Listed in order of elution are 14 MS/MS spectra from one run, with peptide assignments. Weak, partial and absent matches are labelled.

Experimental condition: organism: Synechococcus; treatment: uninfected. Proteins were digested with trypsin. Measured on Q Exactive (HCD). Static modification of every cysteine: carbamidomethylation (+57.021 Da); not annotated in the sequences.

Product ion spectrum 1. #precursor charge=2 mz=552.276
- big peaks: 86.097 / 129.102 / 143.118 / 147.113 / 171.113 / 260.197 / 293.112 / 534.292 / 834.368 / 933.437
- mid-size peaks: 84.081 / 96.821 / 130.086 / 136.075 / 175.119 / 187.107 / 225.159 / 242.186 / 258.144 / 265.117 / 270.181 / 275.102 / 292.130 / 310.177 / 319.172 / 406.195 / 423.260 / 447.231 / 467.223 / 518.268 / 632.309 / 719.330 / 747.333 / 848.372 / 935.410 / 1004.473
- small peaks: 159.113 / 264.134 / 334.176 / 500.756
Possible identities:
  VAVSDNAQGSR | 0.99
Formula: C43H74N16O18
Bond coverage: 9 of 10
Order not shown by the fragments: G9-S10
Assigned peaks: 175.12 [y1]; 319.17 [y3]; 447.23 [y4]; 518.27 [y5]; 632.31 [y6]; 747.33 [y7]; 834.37 [y8]; 933.44 [y9]; 467.22 [y9++]; 1004.47 [y10]; 171.11 [b2]; 270.18 [b3]; 143.12 [a2]; 242.19 [a3]; 258.14 [AVS internal]

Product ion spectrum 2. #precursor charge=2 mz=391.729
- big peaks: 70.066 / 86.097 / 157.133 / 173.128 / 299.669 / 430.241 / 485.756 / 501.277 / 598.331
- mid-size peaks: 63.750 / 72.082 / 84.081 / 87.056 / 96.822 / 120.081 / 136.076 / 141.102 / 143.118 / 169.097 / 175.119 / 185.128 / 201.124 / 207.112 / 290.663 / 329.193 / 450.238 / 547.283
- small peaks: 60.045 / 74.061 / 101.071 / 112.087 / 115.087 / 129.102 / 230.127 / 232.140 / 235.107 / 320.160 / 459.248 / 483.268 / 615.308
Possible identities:
  ALPATGPR | 0.99
Formula: C34H59N11O10
Bond coverage: 5 of 7
Order not shown by the fragments: A1-L2, G6-P7
Assigned peaks: 175.12 [y1]; 329.19 [y3]; 430.24 [y4]; 501.28 [y5]; 598.33 [y6]; 299.67 [y6++]; 185.13 [b2]; 207.11 [y4-NH3++]; 483.27 [y5-H2O]; 290.66 [y6-H2O++]; 157.13 [a2]; 141.10 [PA-CO internal]; 169.10 [PA internal]; 70.07 [imm P]; 74.06 [imm T]; 86.10 [imm L/I]; 112.09 [imm R-NH3]

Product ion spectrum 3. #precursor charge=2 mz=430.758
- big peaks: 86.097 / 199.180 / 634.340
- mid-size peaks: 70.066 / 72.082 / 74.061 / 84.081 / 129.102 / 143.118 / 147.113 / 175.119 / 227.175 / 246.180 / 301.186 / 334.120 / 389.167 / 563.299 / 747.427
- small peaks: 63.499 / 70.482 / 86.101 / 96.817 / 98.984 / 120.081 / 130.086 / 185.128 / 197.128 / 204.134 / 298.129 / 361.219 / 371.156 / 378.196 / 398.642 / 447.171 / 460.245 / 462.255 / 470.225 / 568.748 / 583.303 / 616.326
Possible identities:
  LIATSEVK | 0.99
Formula: C38H69N9O13
Bond coverage: 6 of 7
Order not shown by the fragments: S5-E6
Assigned peaks: 147.11 [y1]; 246.18 [y2]; 462.26 [y4]; 563.30 [y5]; 634.34 [y6]; 747.43 [y7]; 227.18 [b2]; 129.10 [y1-H2O]; 130.09 [y1-NH3]; 616.33 [y6-H2O]; 199.18 [a2]; 185.13 [IA internal]; 389.17 [ATSE internal]; 72.08 [imm V]; 74.06 [imm T]; 84.08 [imm K-NH3]; 86.10 [imm L/I]

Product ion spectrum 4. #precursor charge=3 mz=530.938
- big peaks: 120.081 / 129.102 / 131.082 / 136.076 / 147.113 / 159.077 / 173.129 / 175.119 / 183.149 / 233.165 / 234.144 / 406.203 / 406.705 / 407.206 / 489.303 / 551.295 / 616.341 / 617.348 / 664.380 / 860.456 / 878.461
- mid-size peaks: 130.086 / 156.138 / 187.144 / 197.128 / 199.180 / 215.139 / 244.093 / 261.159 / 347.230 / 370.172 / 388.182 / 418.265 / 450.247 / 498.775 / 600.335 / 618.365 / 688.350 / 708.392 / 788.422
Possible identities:
  SAQTLTEDQQAALSK | 0.99
Formula: C65H111N19O27
Bond coverage: 7 of 14
Order not shown by the fragments: S1-A2, Q3-T4, L5-Q10
Assigned peaks: 147.11 [y1]; 234.14 [y2]; 347.23 [y3]; 418.27 [y4]; 489.30 [y5]; 159.08 [b2]; 388.18 [b4]; 129.10 [y1-H2O]; 130.09 [y1-NH3]; 600.34 [y6-NH3]; 370.17 [b4-H2O]; 131.08 [a2]

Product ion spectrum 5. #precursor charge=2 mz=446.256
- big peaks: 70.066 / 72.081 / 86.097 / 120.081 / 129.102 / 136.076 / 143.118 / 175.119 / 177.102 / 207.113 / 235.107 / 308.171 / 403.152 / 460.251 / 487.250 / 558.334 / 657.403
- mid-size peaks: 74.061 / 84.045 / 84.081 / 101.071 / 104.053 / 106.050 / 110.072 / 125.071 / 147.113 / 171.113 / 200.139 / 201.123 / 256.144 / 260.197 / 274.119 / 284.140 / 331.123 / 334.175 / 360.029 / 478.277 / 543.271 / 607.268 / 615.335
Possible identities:
  SFVLAQAR | 0.90
Formula: C40H66N12O11
Bond coverage: 3 of 7
Order not shown by the fragments: S1-F2, L4-A7
Assigned peaks: 175.12 [y1]; 558.33 [y5]; 657.40 [y6]; 235.11 [b2]; 334.18 [b3]; 207.11 [a2]; 72.08 [imm V]; 84.05 [imm Q-NH3]; 86.10 [imm L/I]; 101.07 [imm Q]; 120.08 [imm F]

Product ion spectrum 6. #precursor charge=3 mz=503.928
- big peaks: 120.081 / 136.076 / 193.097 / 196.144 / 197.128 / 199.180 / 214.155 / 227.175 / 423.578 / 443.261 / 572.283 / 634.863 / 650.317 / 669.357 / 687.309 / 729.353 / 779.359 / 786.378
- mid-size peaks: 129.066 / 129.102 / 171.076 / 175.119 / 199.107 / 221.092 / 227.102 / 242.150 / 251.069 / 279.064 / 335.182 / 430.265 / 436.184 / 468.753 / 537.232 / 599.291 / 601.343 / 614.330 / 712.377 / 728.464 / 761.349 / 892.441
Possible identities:
  GLHYQLEPEPQAK | 0.90
Formula: C68H104N18O21
Bond coverage: 4 of 12
Order not shown by the fragments: G1-Q5, P8-E9, P10-K13
Assigned peaks: 443.26 [y4]; 669.36 [y6]; 335.18 [y6++]; 599.29 [b5]; 712.38 [b6]; 129.10 [y1-H2O]; 136.08 [imm Y]

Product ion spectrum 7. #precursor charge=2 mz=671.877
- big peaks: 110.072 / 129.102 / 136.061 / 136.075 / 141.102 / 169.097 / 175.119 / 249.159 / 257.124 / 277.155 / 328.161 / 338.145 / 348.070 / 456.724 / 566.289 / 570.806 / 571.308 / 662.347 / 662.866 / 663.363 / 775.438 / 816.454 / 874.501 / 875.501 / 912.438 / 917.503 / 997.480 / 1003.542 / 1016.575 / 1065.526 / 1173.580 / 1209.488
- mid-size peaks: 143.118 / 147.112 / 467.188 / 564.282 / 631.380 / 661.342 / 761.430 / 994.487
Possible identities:
  RNSILEAVPTSR | 0.60
  something else | 0.40
Assigned peaks: 175.12 [y1]; 662.87 [precursor-H2O++]; 663.36 [precursor-NH3++]

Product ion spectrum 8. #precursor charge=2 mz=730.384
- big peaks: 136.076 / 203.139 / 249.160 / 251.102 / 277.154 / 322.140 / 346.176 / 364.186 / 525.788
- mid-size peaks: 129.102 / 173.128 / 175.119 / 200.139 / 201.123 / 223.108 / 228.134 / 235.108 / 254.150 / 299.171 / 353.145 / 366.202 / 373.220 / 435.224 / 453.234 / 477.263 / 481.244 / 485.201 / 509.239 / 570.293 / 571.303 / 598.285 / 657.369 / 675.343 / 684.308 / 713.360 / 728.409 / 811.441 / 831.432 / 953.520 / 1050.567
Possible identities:
  (pyro)-QGLQPPQAPALGSGR | 0.90
Formula: C63H102N20O20
Bond coverage: 5 of 14
Order not shown by the fragments: Q1-Q4, P6-Q7, P9-G14
Assigned peaks: 175.12 [y1]; 657.37 [y7]; 728.41 [y8]; 953.52 [y10]; 477.26 [y10++]; 1050.57 [y11]; 525.79 [y11++]; 254.15 [a3]; 299.17 [GLQ internal]

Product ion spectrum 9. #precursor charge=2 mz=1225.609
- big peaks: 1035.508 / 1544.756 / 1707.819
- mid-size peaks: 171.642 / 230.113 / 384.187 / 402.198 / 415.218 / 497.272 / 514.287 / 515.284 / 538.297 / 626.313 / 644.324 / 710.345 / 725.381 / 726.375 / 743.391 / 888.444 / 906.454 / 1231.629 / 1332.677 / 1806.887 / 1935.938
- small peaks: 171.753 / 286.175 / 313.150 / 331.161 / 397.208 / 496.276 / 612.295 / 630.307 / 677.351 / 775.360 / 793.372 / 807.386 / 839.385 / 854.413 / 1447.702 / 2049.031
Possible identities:
  TQTAIEVYPDTPVPVEGDYSLR | 0.99
Formula: C109H168N26O38
Bond coverage: 14 of 21
Order not shown by the fragments: T1-Q2, P12-V13, P14-V15, G17-D18, Y19-R22
Assigned peaks: 538.30 [y4]; 710.35 [y6]; 839.39 [y7]; 1035.51 [y9]; 1231.63 [y11]; 1332.68 [y12]; 1447.70 [y13]; 1544.76 [y14]; 1707.82 [y15]; 854.41 [y15++]; 1806.89 [y16]; 1935.94 [y17]; 230.11 [b2]; 331.16 [b3]; 402.20 [b4]; 515.28 [b5]; 644.32 [b6]; 743.39 [b7]; 906.45 [b8]; 313.15 [b3-H2O]; 384.19 [b4-H2O]; 497.27 [b5-H2O]; 626.31 [b6-H2O]; 725.38 [b7-H2O]; 888.44 [b8-H2O]; 286.18 [TAI internal]; 415.22 [TAIE internal]

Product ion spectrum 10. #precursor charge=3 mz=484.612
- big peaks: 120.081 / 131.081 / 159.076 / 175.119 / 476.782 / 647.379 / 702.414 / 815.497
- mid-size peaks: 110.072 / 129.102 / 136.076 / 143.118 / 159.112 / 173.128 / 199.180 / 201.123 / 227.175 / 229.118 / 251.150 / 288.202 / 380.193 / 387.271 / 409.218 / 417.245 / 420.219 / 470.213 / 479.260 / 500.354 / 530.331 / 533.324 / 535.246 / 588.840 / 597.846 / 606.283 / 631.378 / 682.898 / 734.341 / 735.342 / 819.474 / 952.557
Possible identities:
  SAVELHLATLLER | 0.99
Formula: C64H110N18O20
Bond coverage: 11 of 12
Order not shown by the fragments: L11-E12
Assigned peaks: 175.12 [y1]; 417.25 [y3]; 530.33 [y4]; 631.38 [y5]; 702.41 [y6]; 815.50 [y7]; 952.56 [y8]; 476.78 [y8++]; 533.32 [y9++]; 597.85 [y10++]; 647.38 [y11++]; 682.90 [y12++]; 159.08 [b2]; 588.84 [y10-H2O++]; 131.08 [a2]; 199.18 [LL-CO internal]; 201.12 [VE-CO internal]; 227.18 [LL internal]; 229.12 [VE internal]; 251.15 [LH internal]; 380.19 [ELH internal]; 479.26 [VELH internal]; 110.07 [imm H]

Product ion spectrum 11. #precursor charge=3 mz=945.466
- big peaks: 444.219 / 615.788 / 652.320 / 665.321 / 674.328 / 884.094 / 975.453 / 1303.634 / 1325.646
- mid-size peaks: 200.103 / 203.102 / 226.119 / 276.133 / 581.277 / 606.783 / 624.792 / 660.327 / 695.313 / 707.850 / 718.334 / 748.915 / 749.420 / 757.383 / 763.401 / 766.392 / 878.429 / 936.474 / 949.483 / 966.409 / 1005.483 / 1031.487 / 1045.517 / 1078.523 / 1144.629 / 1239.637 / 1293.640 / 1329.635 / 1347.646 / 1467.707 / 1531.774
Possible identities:
  AIPNTHLVMHGSSSVPQEWLEM(ox)INK | 0.60
  something else | 0.40
Assigned peaks: 763.40 [y6]; 949.48 [y7]; 1078.52 [y8]; 1303.63 [y10]; 652.32 [y10++]; 1325.65 [y23++]; 884.09 [y23+++]; 1531.77 [b15]; 766.39 [b15++]; 1239.64 [y10-CH4SO]; 1293.64 [y23-CH4SO++]; 707.85 [b14-H2O++]; 757.38 [b15-H2O++]

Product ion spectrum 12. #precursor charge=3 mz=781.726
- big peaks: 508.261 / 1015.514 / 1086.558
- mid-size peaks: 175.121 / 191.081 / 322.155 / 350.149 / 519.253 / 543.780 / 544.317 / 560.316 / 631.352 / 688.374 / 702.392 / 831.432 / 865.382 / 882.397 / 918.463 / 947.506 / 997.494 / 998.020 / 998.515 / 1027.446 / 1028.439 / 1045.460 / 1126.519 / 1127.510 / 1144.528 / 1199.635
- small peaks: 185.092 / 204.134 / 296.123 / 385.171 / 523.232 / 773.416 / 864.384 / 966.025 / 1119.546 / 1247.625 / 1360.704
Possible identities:
  FNDGIATYYVIAPSEASANLAR | 0.99
Formula: C105H159N27O34
Bond coverage: 11 of 21
Order not shown by the fragments: F1-Y8, A18-A21
Assigned peaks: 175.12 [y1]; 544.32 [y5]; 631.35 [y6]; 702.39 [y7]; 831.43 [y8]; 918.46 [y9]; 1015.51 [y10]; 508.26 [y10++]; 1086.56 [y11]; 543.78 [y11++]; 1199.64 [y12]; 882.40 [b8]; 1045.46 [b9]; 1144.53 [b10]; 864.38 [b8-H2O]; 1027.45 [b9-H2O]; 1028.44 [b9-NH3]; 1126.52 [b10-H2O]; 1127.51 [b10-NH3]; 185.09 [PS internal]; 385.17 [APSE internal]

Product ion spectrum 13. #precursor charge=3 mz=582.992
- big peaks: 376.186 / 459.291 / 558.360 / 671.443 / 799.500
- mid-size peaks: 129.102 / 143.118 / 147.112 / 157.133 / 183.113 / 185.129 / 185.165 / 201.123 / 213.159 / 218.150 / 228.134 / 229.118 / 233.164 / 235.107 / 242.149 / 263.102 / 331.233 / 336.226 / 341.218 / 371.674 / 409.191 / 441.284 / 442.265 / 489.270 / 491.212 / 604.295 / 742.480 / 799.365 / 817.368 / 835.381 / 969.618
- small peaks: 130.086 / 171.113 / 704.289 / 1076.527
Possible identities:
  IDFLDSSGLGALVQLAK | 0.99
Formula: C79H131N19O25
Bond coverage: 13 of 16
Order not shown by the fragments: I1-D2, S6-G8
Assigned peaks: 147.11 [y1]; 218.15 [y2]; 331.23 [y3]; 459.29 [y4]; 558.36 [y5]; 671.44 [y6]; 336.23 [y6++]; 742.48 [y7]; 799.50 [y8]; 229.12 [b2]; 376.19 [b3]; 489.27 [b4]; 604.30 [b5]; 835.38 [b8]; 1076.53 [b11]; 129.10 [y1-H2O]; 130.09 [y1-NH3]; 441.28 [y4-H2O]; 442.27 [y4-NH3]; 817.37 [b8-H2O]; 201.12 [a2]; 143.12 [GL-CO internal]; 157.13 [AL-CO internal]; 171.11 [GL internal]; 185.13 [AL internal]; 185.17 [LV-CO internal]; 213.16 [LV internal]; 228.13 [VQ internal]; 235.11 [DF-CO internal]; 242.15 [QL internal]; 263.10 [DF internal]; 341.22 [LVQ internal]; 491.21 [DFLD internal]

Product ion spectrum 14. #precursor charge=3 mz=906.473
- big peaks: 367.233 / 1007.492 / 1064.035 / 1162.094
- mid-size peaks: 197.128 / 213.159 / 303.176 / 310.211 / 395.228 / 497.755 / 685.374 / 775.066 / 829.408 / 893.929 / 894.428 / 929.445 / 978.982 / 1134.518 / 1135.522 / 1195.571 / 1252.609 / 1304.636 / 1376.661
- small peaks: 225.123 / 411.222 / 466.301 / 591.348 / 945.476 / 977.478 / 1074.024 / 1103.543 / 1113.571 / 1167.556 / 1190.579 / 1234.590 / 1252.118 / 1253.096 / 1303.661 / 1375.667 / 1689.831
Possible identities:
  (pyro)-QLGIPVLGVAENMSAFIPPDRPEQR | 0.99
Formula: C121H193N33O36S
Bond coverage: 12 of 24
Order not shown by the fragments: Q1-L2, G3-I4, N12-I17, P18-D20, R21-E23, Q24-R25
Assigned peaks: 303.18 [y2]; 685.37 [y5]; 497.76 [y8++]; 829.41 [y14++]; 893.93 [y15++]; 929.45 [y16++]; 978.98 [y17++]; 1007.49 [y18++]; 1064.04 [y19++]; 1113.57 [y20++]; 1162.09 [y21++]; 225.12 [b2]; 395.23 [b4]; 591.35 [b6]; 977.48 [y8-NH3]; 197.13 [a2]; 367.23 [a4]; 213.16 [VL internal]; 310.21 [IPV internal]; 466.30 [PVLGV internal]; 894.43 [y15++ isotope]